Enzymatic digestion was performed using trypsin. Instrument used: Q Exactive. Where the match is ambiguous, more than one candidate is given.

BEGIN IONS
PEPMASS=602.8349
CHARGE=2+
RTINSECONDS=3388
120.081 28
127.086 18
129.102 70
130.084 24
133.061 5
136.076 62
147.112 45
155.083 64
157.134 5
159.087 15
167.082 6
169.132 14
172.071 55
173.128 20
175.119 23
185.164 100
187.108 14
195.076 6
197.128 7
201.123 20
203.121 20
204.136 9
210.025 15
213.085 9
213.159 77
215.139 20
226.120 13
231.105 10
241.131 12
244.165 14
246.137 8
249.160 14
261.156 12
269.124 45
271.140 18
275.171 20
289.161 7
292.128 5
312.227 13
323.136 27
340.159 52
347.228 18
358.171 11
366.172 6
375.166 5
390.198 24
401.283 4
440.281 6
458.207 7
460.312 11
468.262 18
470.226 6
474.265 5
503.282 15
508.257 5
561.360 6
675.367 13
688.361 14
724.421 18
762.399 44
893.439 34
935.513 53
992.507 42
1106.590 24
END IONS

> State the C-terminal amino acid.
Lysine, written K.

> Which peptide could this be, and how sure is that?
VIVMSATLDAGK - 99%

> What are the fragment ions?
129.102  y1-H2O
130.084  y1-NH3
147.112  y1
185.164  a2
187.108  y2-NH3
204.136  y2
213.159  b2
275.171  y3
312.227  b3
390.198  y4
503.282  y5
675.367  y7
762.399  y8
893.439  y9
992.507  y10

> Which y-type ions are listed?
y1, y2, y3, y4, y5, y7, y8, y9 and y10.